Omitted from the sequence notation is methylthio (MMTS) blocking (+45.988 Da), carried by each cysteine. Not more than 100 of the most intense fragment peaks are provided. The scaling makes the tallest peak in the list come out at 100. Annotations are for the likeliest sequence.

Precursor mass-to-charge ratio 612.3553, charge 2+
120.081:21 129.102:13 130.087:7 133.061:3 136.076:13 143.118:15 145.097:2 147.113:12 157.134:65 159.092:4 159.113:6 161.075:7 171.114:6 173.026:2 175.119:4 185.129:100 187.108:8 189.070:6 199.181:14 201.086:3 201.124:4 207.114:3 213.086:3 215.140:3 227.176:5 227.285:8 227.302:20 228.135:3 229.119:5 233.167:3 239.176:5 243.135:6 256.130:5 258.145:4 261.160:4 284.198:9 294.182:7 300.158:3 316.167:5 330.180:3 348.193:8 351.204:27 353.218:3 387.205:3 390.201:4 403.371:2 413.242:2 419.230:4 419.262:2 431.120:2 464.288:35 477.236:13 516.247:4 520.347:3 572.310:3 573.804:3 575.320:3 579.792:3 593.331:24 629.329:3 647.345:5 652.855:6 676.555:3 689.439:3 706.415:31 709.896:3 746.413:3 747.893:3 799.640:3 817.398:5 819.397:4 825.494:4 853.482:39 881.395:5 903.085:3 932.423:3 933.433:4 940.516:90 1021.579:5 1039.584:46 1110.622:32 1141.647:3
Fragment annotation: 147.113 (y(1)+), 294.182 (y(2)+), 351.204 (y(3)+), 464.288 (y(4)+), 593.331 (y(5)+), 706.415 (y(6)+), 853.482 (y(7)+), 940.516 (y(8)+), 1039.584 (y(9)+), 1110.622 (y(10)+), 185.129 (b(2)+), 284.198 (b(3)+), 129.102 (y(1)-H2O+), 130.087 (y(1)-NH3+), 575.320 (y(5)-H2O+), 1021.579 (y(9)-H2O+), 353.218 (b(4)-H2O+), 157.134 (a(2)+), 143.118 (internal-AV-CO), 159.113 (internal-VS-CO), 171.114 (internal-AV), 187.108 (internal-VS), 215.140 (internal-LE-CO), 233.167 (internal-FL-CO), 243.135 (internal-LE), 258.145 (internal-AVS), 261.160 (internal-FL), 300.158 (internal-ELG), 330.180 (internal-SFL-H2O), 348.193 (internal-SFL), 390.201 (internal-FLE), 413.242 (internal-LELG), 477.236 (internal-SFLE), 120.081 (immonium F)
Proposed peptide: IAVSFLELGFK
Match probability: 99%
PTMs: none
Calculated monoisotopic mass: 1222.6962 Da
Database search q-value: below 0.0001

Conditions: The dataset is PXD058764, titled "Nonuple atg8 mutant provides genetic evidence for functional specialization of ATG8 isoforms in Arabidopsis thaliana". Biological source: Arabidopsis thaliana. Proteolysis was carried out with trypsin. Spectra from Orbitrap Exploris 480, fragmentation method HCD.